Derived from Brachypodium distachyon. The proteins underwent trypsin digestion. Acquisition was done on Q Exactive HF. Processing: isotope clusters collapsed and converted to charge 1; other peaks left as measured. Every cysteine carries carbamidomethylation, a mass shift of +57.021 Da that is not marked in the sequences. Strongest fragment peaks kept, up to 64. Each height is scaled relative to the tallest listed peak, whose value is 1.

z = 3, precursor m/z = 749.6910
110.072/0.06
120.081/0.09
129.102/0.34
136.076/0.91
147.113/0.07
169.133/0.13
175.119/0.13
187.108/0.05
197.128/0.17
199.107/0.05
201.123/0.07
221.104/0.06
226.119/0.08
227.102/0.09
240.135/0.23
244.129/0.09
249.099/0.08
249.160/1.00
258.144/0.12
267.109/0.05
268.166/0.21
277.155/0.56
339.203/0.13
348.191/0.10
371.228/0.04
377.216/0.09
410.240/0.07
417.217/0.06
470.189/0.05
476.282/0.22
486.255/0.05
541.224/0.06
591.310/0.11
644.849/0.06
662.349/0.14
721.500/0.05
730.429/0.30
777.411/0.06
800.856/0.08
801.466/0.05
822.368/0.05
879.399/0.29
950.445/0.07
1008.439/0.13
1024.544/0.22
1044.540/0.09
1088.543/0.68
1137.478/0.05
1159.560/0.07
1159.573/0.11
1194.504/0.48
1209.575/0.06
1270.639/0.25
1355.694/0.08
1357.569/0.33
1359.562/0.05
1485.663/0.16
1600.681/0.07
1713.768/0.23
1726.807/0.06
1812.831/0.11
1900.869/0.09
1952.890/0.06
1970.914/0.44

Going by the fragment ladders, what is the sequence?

Precursor (3+) at m/z 749.6910: neutral mass 2246.051 Da.

Start at 19.018 (water plus a proton) and follow the y series from the C-terminus:
y1 175.119: +156.101 = R
y3 377.216: +202.097 = tentatively A + M, or T + T, order unknown
y4 476.282: +99.066 = V
y5 591.310: +115.028 = D
y6 662.349: +71.039 = A
y7 822.368: +160.019 = C(+57.02)
y8 879.399: +57.031 = G
y9 1008.439: +129.040 = E
y10 1137.478: +129.039 = E
y11 1194.504: +57.026 = G
y12 1357.569: +163.065 = Y
y13 1485.663: +128.094 = K
y14 1600.681: +115.018 = D
y15 1713.768: +113.087 = L/I
y16 1812.831: +99.063 = V
y18 1970.914: +158.083 = tentatively A + S, or G + T, order unknown
Remaining mass between the last y ion and MH+: 276.14 = tentatively L/I + Y, order unknown

b series, read from the N-terminus, starting from a proton (1.007):
b2 277.155: +276.148 = tentatively L/I + Y, order unknown
b3 348.191: +71.036 = A

Across the two ladders, b 348.191 to the complement of y 1812.831: 87.04 = S

From these steps alone: [276.148]ASVLDKYGEEGCADV[202.097]R. Each L may be isoleucine.

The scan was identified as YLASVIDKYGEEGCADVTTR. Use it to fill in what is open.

YL accounts for the 276.148 gap (calc. 276.147).
TT accounts for the 202.097 gap (calc. 202.095).
The peptide's calculated mass is 2246.053 Da.

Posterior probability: 99%
Identified fragments:
136.076: immonium Y
175.119: y1
187.108: internal SV
201.123: internal VT
240.135: internal ASV-H2O
244.129: internal DK
249.160: a2
258.144: internal ASV
277.155: b2
348.191: b3
371.228: internal LASV
377.216: y3
417.217: b4-H2O
476.282: y4
591.310: y5
662.349: y6
800.856: y14 2+
822.368: y7
879.399: y8
950.445: y17 2+
1008.439: y9
1137.478: y10
1194.504: y11
1357.569: y12
1485.663: y13
1600.681: y14
1713.768: y15
1812.831: y16
1952.890: y18-H2O
1970.914: y18